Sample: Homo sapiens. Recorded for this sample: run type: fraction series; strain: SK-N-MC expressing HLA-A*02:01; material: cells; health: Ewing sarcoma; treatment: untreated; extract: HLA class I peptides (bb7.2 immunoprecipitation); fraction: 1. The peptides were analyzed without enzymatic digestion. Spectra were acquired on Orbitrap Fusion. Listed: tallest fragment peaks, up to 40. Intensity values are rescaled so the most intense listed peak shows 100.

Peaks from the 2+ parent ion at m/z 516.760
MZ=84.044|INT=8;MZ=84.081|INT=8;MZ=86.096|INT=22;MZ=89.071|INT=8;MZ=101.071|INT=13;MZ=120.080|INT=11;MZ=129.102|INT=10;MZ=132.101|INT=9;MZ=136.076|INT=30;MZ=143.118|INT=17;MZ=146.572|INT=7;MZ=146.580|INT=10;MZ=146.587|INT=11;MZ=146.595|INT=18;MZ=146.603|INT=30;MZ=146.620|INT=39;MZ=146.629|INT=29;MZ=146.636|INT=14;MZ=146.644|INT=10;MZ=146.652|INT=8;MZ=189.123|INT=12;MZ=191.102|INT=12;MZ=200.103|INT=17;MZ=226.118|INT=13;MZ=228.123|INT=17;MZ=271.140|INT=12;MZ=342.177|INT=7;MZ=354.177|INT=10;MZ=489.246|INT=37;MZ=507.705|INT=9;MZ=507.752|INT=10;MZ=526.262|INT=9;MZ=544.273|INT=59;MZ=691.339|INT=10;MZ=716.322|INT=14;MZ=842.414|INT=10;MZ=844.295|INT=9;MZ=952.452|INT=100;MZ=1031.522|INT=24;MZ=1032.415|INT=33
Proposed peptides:
  AQAAFPQQTA (prob. 99%)
Modifications: none
Theoretical neutral mass: 1031.5036 Da
Explained intensity: 31%
Cleavages seen: 5 of 9
Annotated peaks: 191.102 y2; 544.273 y5; 691.339 y6; 200.103 b2; 271.140 b3; 342.177 b4; 489.246 b5; 842.414 b8; 526.262 y5-H2O; 507.752 precursor-H2O++; 354.177 int PQQ; 84.044 imm Q-NH3; 101.071 imm Q; 120.080 imm F